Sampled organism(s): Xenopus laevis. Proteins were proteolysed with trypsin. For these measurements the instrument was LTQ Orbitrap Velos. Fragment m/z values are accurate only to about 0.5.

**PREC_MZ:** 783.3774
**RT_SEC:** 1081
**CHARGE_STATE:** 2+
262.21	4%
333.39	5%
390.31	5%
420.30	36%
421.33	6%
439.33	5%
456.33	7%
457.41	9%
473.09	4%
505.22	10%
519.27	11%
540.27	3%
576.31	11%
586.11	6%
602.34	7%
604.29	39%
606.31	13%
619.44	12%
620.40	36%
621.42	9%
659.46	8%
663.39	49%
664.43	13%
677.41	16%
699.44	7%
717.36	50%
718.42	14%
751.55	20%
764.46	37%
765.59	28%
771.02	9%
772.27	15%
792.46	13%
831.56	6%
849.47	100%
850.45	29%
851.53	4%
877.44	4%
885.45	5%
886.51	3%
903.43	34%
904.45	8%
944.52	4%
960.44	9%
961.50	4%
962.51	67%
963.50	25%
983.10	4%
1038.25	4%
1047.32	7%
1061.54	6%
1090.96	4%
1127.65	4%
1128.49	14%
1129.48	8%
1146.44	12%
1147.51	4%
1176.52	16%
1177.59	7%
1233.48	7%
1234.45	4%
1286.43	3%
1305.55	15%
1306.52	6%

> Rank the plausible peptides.
M[+15.9949]IEDVLGEGSVSASR (0.99)

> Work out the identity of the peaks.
[(262.21, "y2"), (333.39, "y3"), (420.30, "y4"), (519.27, "y5"), (606.31, "y6"), (663.39, "y7"), (792.46, "y8"), (849.47, "y9"), (962.51, "y10"), (1061.54, "y11"), (1176.52, "y12"), (1305.55, "y13"), (390.31, "b3"), (505.22, "b4"), (604.29, "b5"), (717.36, "b6"), (903.43, "b8"), (960.44, "b9"), (1146.44, "b11"), (1233.48, "b12"), (831.56, "y9-H2O"), (944.52, "y10-H2O"), (699.44, "b6-H2O"), (885.45, "b8-H2O"), (1128.49, "b11-H2O"), (576.31, "a5"), (421.33, "y4 isotope"), (664.43, "y7 isotope"), (718.42, "b6 isotope"), (850.45, "y9 isotope"), (886.51, "b8-H2O isotope"), (904.45, "b8 isotope"), (961.50, "b9 isotope"), (963.50, "y10 isotope"), (1129.48, "b11-H2O isotope"), (1147.51, "b11 isotope"), (1177.59, "y12 isotope"), (1234.45, "b12 isotope"), (1306.52, "y13 isotope")]

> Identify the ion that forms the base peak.
m/z: 849.47 | Ion: y9 | Description: the last 9 residues (GEGSVSASR), charge 1+

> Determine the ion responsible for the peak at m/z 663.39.
The ion at m/z 663.39 is y7, corresponding to the last 7 residues (GSVSASR), charge 1+.

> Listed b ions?
b3, b4, b5, b6, b8, b9, b11 and b12.

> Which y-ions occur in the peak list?
y2, y3, y4, y5, y6, y7, y8, y9, y10, y11, y12 and y13.